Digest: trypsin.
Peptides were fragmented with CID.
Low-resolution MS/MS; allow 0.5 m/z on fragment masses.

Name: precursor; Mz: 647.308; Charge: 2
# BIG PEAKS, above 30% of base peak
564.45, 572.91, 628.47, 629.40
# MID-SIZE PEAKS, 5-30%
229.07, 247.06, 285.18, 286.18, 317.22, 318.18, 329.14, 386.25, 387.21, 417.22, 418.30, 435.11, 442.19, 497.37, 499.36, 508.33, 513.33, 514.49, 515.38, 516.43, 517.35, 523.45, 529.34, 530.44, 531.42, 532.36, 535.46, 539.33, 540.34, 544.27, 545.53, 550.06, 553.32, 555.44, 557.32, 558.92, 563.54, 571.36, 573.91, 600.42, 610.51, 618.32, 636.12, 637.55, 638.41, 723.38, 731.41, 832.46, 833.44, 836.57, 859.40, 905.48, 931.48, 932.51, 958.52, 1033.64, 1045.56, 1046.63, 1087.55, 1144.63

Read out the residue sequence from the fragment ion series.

A neutral mass of 1292.601 Da follows from the precursor at m/z 647.308 with charge 2+.

Reading the y ions from the C-terminus, with water plus a proton (19.018) as the start:
y? 435.11: +416.09 = an unresolved gap
y? 905.48: +470.37 = an unresolved gap
y? 1033.64: +128.16 = K/Q
What is left from the last y ion to MH+: 259.97 = a gap that fits E + M, or F + L/I, or L/I + M(+15.99), or P + Y (order open)

b ladder, starting at 1.007 for a proton, read from the N-terminus:
b? 618.32: +617.31 = an unresolved gap
b? 731.41: +113.09 = L/I
b? 859.40: +127.99 = K/Q
b? 958.52: +99.12 = V
b? 1087.55: +129.03 = E
b? 1144.63: +57.08 = G
The gap from the last b ion to the whole peptide (MH+, less water) is 130.97, which corresponds to M

The complement of y 905.48 lies 229.18 from b 618.32: a gap that fits D + N, or K/Q + T (order open)

The steps fix {259.97}(K/Q){229.18}L(K/Q)VEGM, where a mass stands for residues that they leave open. L = Leu or Ile.

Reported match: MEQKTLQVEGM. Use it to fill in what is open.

The gap of 259.97 is ME, calculated 260.083.
The gap of 229.18 is KT, calculated 229.143.
Peptide mass: 1292.610 Da (calculated).

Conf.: almost certain, 99%
Labelled peaks:
435.11	y4
905.48	y8
1033.64	y9
618.32	b5
731.41	b6
859.40	b7
958.52	b8
1087.55	b9
1144.63	b10
318.18	y3-H2O
417.22	y4-H2O
499.36	b4-H2O
600.42	b5-H2O
572.91	b10++ or y10-H2O++